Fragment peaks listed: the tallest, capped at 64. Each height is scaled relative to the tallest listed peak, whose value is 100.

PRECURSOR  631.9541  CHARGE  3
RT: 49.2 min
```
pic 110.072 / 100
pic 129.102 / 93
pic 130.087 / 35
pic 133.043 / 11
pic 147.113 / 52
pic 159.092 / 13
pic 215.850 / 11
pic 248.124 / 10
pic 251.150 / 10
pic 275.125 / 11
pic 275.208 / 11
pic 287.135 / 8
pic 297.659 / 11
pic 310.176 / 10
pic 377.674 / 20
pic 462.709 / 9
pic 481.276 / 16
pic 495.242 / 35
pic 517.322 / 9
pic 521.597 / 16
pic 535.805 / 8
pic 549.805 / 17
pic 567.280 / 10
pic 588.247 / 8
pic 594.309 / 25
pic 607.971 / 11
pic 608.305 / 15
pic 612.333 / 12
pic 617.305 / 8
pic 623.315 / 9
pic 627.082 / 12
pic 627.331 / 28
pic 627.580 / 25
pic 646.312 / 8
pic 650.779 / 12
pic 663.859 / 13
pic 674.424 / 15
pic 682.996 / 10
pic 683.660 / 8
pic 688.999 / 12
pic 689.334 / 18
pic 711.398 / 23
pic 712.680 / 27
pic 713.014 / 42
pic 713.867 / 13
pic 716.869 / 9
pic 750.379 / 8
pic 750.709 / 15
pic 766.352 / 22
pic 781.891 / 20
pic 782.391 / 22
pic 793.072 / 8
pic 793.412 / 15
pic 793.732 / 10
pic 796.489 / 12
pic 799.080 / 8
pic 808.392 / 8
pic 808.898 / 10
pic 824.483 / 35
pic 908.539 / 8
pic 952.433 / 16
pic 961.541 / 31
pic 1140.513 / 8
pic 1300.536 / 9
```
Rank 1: SRNHVC[+57.0215]STWGDFHYK (99%)
Molecular formula: C83H116N26O24S; Calculated monoisotopic mass: 1892.8376 Da; Backbone bonds with an ion: 8 of 14; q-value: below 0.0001; Species: Mus musculus; Residues whose order the peaks leave open: S1-H4, S7-T8, G10-D11, F12-H13
Fragment ions:
Imm-H: 110.072
y1-H2O: 129.102
y1-NH3: 130.087
Imm-C(cam): 133.043
y1: 147.113
Imm-W: 159.092
b4^2: 248.124
b5^2: 297.659
y2: 310.176
b6^2: 377.674
b8-H2O^2: 462.709
b4: 495.242
b5: 594.309
b11^2: 650.779
y6: 766.352
y7: 952.433
y9: 1140.513
b11: 1300.536

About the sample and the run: The sample derives from Mus musculus. Sample conditions: genotype: wild type; health: healthy. The proteins underwent trypsin digestion. Acquired on Q Exactive HF-X with HCD.